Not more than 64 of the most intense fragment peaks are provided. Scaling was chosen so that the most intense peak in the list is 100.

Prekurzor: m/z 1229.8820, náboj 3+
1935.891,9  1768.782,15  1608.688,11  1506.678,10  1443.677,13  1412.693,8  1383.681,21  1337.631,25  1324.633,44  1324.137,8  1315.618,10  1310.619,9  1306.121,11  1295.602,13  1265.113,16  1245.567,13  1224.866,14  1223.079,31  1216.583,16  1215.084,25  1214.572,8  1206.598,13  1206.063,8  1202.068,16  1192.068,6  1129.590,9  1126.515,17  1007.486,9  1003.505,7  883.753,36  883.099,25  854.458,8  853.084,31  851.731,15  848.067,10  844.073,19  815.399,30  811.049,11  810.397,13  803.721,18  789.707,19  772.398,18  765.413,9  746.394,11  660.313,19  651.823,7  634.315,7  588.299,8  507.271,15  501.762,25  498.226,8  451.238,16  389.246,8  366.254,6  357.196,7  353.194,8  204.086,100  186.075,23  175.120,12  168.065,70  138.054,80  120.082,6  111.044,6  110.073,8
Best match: [TMTpro]-SDAVSHTGNYTC[Carbamidomethyl]EVTELTR carrying about 1241 Da of N-glycan of unsettled composition, taking the precursor as the M+2 isotope peak
P(correct): 0.90
Precursor neutral mass: 3686.624 Da
Interpreted peaks:
1935.891,9(unassigned)  1768.782,15(unassigned)  1608.688,11(unassigned)  1506.678,10(Y3++)  1443.677,13(unassigned)  1412.693,8(unassigned)  1383.681,21(unassigned)  1337.631,25(unassigned)  1324.633,44(unassigned)  1324.137,8(Y1++)  1315.618,10(unassigned)  1310.619,9(unassigned)  1306.121,11(unassigned)  1295.602,13(unassigned)  1265.113,16(unassigned)  1245.567,13(unassigned)  1224.866,14(unassigned)  1223.079,31(unassigned)  1216.583,16(unassigned)  1215.084,25(unassigned)  1214.572,8(unassigned)  1206.598,13(unassigned)  1206.063,8(unassigned)  1202.068,16(unassigned)  1192.068,6(unassigned)  1129.590,9(unassigned)  1126.515,17(b18-H2O++)  1007.486,9(y8)  1003.505,7(unassigned)  883.753,36(unassigned)  883.099,25(Y1+++)  854.458,8(unassigned)  853.084,31(unassigned)  851.731,15(unassigned)  848.067,10(unassigned)  844.073,19(unassigned)  815.399,30(Y0+++)  811.049,11(unassigned)  810.397,13(unassigned)  803.721,18(unassigned)  789.707,19(unassigned)  772.398,18(unassigned)  765.413,9(unassigned)  746.394,11(b5-H2O)  660.313,19(b10-NH3++)  651.823,7(unassigned)  634.315,7(unassigned)  588.299,8(unassigned)  507.271,15(b2)  501.762,25(b7++)  498.226,8(unassigned)  451.238,16(b6++)  389.246,8(y3)  366.254,6(unassigned)  357.196,7(unassigned)  353.194,8(unassigned)  204.086,100(oxonium HexNAc)  186.075,23(oxonium HexNAc-H2O)  175.120,12(y1)  168.065,70(oxonium HexNAc-2H2O)  138.054,80(oxonium HexNAc fragment)  120.082,6(unassigned)  111.044,6(unassigned)  110.073,8(imm. H)

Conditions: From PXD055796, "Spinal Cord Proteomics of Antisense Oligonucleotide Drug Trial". Organism(s): Homo sapiens. Sample details: run type: fraction series; material: spinal cord tissue; extract: high-pH reversed-phase peptide fraction; fraction: 43. Digestion enzyme: trypsin. The instrument in this experiment was Orbitrap Astral; ions were fragmented by HCD.